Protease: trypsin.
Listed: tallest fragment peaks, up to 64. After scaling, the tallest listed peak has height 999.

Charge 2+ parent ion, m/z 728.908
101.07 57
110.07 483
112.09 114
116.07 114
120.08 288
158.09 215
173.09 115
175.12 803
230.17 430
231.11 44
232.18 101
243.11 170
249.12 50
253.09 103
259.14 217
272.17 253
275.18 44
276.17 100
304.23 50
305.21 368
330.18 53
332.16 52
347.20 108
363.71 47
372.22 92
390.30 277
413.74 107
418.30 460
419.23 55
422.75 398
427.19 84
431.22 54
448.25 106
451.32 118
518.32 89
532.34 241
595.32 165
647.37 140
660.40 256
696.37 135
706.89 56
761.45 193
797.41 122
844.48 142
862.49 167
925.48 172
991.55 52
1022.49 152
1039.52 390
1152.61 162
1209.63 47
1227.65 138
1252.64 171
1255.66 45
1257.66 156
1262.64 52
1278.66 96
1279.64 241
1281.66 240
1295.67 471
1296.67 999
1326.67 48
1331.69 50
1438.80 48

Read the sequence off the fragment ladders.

The neutral mass is 1455.801 Da for the 2+ precursor at m/z 728.908.

y series, C-terminal end first, starting from the mass of water plus a proton (19.018):
y1 175.12: +156.10 = R
y2 276.17: +101.05 = T
y3 347.20: +71.03 = A
y4 448.25: +101.05 = T
y5 595.32: +147.07 = F
y6 696.37: +101.05 = T
y7 797.41: +101.04 = T
y8 925.48: +128.07 = Q
y9 1039.52: +114.04 = N
Remainder from the last y ion to MH+: 417.29 = L/I with the terminal +304.21

Beginning at a proton (1.007), read the b ions from the N-terminus:
b1 418.30: +417.29 = L/I with the terminal +304.21
b2 532.34: +114.04 = N
b3 660.40: +128.06 = Q
b4 761.45: +101.05 = T
b5 862.49: +101.04 = T

The matched peptide is (tmtpro)-LNQTTFTATR, calculated mass 1455.801 Da. Note that the steps do not separate L from I.

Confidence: high, 99%
Ions assigned:
175.12: y1
418.30: b1
1039.52: y9
305.21: whole tag
120.08: imm. F
390.30: a1
660.40: b3
532.34: b2
259.14: y2-NH3
158.09: y1-NH3
761.45: b4
925.48: y8
243.11: internal NQ
862.49: b5
595.32: y5
1022.49: y9-NH3
844.48: b5-H2O
696.37: y6
797.41: y7
173.09: internal TA
112.09: imm. R-NH3
347.20: y3
448.25: y4
276.17: y2
101.07: imm. Q
431.22: y4-NH3
330.18: y3-NH3
991.55: b6-H2O